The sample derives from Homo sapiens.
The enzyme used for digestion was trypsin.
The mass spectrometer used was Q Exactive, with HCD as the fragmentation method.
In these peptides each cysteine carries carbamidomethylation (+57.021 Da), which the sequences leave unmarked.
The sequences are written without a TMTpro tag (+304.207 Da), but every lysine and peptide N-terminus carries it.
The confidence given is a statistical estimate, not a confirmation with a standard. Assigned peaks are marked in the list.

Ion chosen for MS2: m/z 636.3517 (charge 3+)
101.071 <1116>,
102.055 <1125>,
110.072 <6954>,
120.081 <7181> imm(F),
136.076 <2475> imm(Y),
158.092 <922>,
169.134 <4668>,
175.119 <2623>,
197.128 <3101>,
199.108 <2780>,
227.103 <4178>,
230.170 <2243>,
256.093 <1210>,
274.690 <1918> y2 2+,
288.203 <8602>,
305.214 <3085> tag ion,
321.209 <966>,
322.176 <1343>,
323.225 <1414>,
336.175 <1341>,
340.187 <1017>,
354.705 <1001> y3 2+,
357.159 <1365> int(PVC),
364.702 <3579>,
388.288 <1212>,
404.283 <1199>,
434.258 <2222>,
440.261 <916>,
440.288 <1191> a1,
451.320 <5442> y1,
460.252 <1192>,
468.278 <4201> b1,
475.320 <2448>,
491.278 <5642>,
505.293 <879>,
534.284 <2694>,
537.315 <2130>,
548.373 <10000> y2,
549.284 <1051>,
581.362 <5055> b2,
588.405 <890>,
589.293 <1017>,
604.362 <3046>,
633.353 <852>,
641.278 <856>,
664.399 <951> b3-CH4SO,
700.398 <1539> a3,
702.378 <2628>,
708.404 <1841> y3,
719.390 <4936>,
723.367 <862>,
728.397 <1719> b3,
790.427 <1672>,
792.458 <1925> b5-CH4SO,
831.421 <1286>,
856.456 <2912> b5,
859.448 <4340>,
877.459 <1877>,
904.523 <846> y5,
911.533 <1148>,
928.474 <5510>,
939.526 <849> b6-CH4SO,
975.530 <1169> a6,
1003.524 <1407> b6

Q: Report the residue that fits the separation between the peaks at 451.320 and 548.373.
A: The step is 97.053; proline (P) has residue mass 97.053 and matches it.

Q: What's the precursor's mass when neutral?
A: 1906.033 Da. Working: subtract the proton mass 1.00728 from the m/z, then multiply by 3.

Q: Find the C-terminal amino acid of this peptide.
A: It is lysine (K).

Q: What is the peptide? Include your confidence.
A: {"YIM(ox)AGFPVCPK": "very high"}
Likely co-fragmented peptide: GEIDASVPELEGDLR, charge 3, m/z 635.34; its peaks: 175.119 (y1); 288.203 (y2); 460.252 (y4); 491.278 (b2); 589.293 (y5); 604.362 (b3); 702.378 (y6); 719.390 (b4); 790.427 (b5); 831.421 (y7); 877.459 (b6); 928.474 (y8)